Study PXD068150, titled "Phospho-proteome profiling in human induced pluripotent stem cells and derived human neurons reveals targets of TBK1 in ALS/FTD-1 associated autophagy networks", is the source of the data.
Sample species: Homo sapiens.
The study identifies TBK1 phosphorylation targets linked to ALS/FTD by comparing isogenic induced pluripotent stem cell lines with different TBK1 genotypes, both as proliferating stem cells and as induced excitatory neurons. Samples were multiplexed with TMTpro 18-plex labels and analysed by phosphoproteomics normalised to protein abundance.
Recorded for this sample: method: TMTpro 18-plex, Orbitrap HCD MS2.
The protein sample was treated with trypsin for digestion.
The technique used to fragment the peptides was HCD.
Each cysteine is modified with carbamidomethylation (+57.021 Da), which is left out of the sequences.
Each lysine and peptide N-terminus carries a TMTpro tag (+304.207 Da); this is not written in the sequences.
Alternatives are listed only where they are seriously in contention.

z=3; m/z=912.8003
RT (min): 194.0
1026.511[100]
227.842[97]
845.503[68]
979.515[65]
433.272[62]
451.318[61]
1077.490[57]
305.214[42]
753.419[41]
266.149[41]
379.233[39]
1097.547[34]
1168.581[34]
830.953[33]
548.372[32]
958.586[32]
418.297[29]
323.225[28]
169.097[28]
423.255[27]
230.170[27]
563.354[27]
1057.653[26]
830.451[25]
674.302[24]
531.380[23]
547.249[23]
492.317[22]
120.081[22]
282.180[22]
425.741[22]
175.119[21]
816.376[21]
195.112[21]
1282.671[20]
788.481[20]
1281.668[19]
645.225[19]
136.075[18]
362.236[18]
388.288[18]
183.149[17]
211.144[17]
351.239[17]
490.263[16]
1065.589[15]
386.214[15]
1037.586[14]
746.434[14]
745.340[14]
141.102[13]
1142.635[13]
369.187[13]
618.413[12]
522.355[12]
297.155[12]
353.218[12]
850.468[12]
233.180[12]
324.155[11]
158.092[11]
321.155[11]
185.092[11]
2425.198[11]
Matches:
  GAPPGS[Phospho]PEPPALLAAPLAAGACPGGR [almost certain, 99%]
Calculated mass: 2735.3791 Da
Precursor error: -0.0 ppm
Matched intensity: 51%
Measured neutral mass: 2735.379 Da
Identified fragments:
1026.511[100] <y11>
227.842[97] <?>
845.503[68] <?>
979.515[65] <b8-H3PO4>
433.272[62] <b2>
451.318[61] <?>
1077.490[57] <b8>
305.214[42] <intact tag>
753.419[41] <b6-H3PO4>
266.149[41] <internal-APP>
379.233[39] <internal-PPAL>
1097.547[34] <y12>
1168.581[34] <y13>
830.953[33] <y18 2+ iso1>
548.372[32] <?>
958.586[32] <?>
418.297[29] <?>
323.225[28] <?>
169.097[28] <?>
423.255[27] <?>
230.170[27] <?>
563.354[27] <internal-PPALLA>
1057.653[26] <?>
830.451[25] <y18 2+>
674.302[24] <y7>
531.380[23] <?>
547.249[23] <?>
492.317[22] <internal-PPALL>
120.081[22] <?>
282.180[22] <internal-PAL>
425.741[22] <?>
175.119[21] <y1>
816.376[21] <y9>
195.112[21] <?>
1282.671[20] <y14 iso1>
788.481[20] <?>
1281.668[19] <y14>
645.225[19] <internal-PPGS[Phospho]PE>
136.075[18] <?>
362.236[18] <b1>
388.288[18] <?>
183.149[17] <?>
211.144[17] <?>
351.239[17] <?>
490.263[16] <?>
1065.589[15] <?>
386.214[15] <y4>
1037.586[14] <?>
746.434[14] <?>
745.340[14] <y8>
141.102[13] <?>
1142.635[13] <?>
369.187[13] <y4-NH3>
618.413[12] <?>
522.355[12] <?>
297.155[12] <?>
353.218[12] <internal-LAAP>
850.468[12] <b7-H3PO4>
233.180[12] <?>
324.155[11] <internal-PEP>
158.092[11] <y1-NH3>
321.155[11] <?>
185.092[11] <?>
2425.198[11] <?>